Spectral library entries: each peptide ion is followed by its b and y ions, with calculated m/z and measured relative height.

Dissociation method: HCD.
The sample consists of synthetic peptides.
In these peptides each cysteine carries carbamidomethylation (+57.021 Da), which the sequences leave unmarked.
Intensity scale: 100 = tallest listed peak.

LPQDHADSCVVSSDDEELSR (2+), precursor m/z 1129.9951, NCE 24
375.235:16 [y3];
454.230:35 [b4];
591.289:36 [b5];
633.320:34 [y5];
662.326:14 [b6];
748.347:34 [y6];
777.353:60 [b7];
903.384:48 [y16++];
950.406:15 [y8];
1024.415:17 [b9];
1024.927:49 [y18++];
1037.438:47 [y9];
1073.453:100 [y19++];
1123.484:25 [b10];
1136.507:39 [y10];
1222.552:30 [b11];
1235.575:19 [y11];
1482.638:42 [y13];
1511.643:22 [b14];
1597.665:30 [y14];
1626.670:19 [b15];
1668.702:19 [y15];
1805.761:16 [y16]

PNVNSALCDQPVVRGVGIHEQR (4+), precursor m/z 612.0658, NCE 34
175.119:25 [y1];
212.103:49 [b2];
285.143:10 [y4++];
303.178:13 [y2];
311.171:19 [b3];
425.214:9 [b4];
432.220:6 [y3];
449.593:11 [y12+++];
512.246:9 [b5];
569.279:7 [y4];
575.826:4 [y10++];
583.283:18 [b6];
583.965:11 [y15+++];
625.360:11 [y11++];
673.886:100 [y12++];
696.367:9 [b7];
712.364:8 [y19+++];
737.916:34 [y13++];
739.385:10 [y6];
795.429:37 [y14++];
875.444:43 [y15++];
882.446:9 [b17++];
931.986:16 [y16++];
967.505:7 [y17++];
1011.021:10 [y18++];
1068.042:5 [y19++]

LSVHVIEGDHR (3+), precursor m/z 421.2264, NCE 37
156.593:4 [y2++];
175.119:27 [y1];
201.123:3 [b2];
214.106:1 [y3++];
219.129:1 [b4++];
242.617:2 [y4++];
312.178:100 [y2];
363.680:1 [y6++];
413.214:1 [y7++];
427.205:1 [y3];
437.251:8 [b4];
481.744:4 [y8++];
484.226:12 [y4];
531.278:1 [y9++];
536.319:5 [b5];
574.794:1 [y10++];
613.269:14 [y5];
649.403:1 [b6];
726.353:28 [y6];
825.421:19 [y7];
962.480:2 [y8]

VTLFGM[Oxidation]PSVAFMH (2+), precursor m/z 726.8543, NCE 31
156.077:39 [y1];
201.123:25 [b2];
287.117:18 [y2];
314.207:7 [b3];
394.692:6 [y7++];
434.186:15 [y3];
461.276:2 [b4];
468.209:8 [y8++];
496.720:1 [y9++];
505.223:23 [y4];
518.297:3 [b5];
570.254:11 [y10++];
604.291:6 [y5];
626.796:6 [y11++];
665.333:5 [b6];
691.323:4 [y6];
788.376:100 [y7];
935.411:9 [y8];
992.433:39 [y9];
1139.501:24 [y10];
1252.585:7 [y11];
1353.633:1 [y12]

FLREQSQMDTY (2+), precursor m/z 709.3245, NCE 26
182.081:45 [y1];
261.160:5 [b2];
283.129:81 [y2];
337.685:2 [b5++];
398.156:10 [y3];
417.261:10 [b3];
445.230:17 [b7++];
510.750:8 [b8++];
529.196:11 [y4];
546.303:7 [b4];
568.264:52 [b9++];
618.788:69 [b10++];
674.362:47 [b5];
761.394:28 [b6];
889.453:92 [b7];
1020.493:83 [b8];
1135.520:100 [b9];
1157.489:11 [y9];
1236.568:27 [b10]

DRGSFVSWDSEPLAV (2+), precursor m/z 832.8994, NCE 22
118.086:1 [y1];
189.123:12 [y2];
272.135:1 [b2];
302.207:1 [y3];
399.260:100 [y4];
416.189:2 [b4];
525.736:2 [b9++];
528.303:4 [y5];
563.257:4 [b5];
569.252:1 [b10++];
615.335:3 [y6];
633.773:11 [b11++];
662.326:30 [b6];
682.299:33 [b12++];
730.362:10 [y7];
738.841:37 [b13++];
749.358:9 [b7];
774.360:90 [b14++];
916.441:4 [y8];
935.437:16 [b8];
1003.473:9 [y9];
1050.464:11 [b9];
1102.542:1 [y10];
1137.496:6 [b10];
1266.539:91 [b11];
1476.675:8 [b13]

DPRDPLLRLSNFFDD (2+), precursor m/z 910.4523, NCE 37
134.045:1 [y1];
249.072:2 [y2];
369.188:58 [b3];
396.140:2 [y3];
786.420:47 [b13++];
804.412:2 [y13++];
843.934:6 [b14++];
852.939:100 [y14++];
1126.553:3 [y9];
1336.690:40 [y11];
1451.717:4 [y12]

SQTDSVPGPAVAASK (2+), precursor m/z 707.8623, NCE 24
147.113:4 [y1];
216.098:7 [b2];
234.145:2 [y2];
305.182:2 [y3];
317.146:2 [b3];
376.219:3 [y4];
432.173:4 [b4];
519.205:4 [b5];
618.273:16 [b6];
700.399:3 [y8];
797.452:100 [y9];
940.437:6 [b10];
983.552:5 [y11];
1098.579:3 [y12];
1199.627:4 [y13]

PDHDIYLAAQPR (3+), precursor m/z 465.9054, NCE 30
175.119:9 [y1];
213.087:3 [b2];
233.090:5 [b4++];
272.172:22 [y2];
289.632:4 [b5++];
350.146:5 [b3];
371.164:6 [b6++];
400.230:16 [y3];
465.173:32 [b4];
471.267:50 [y4];
542.305:100 [y5];
578.257:41 [b5];
655.389:33 [y6];
818.452:7 [y7];
854.404:9 [b7];
925.441:3 [b8]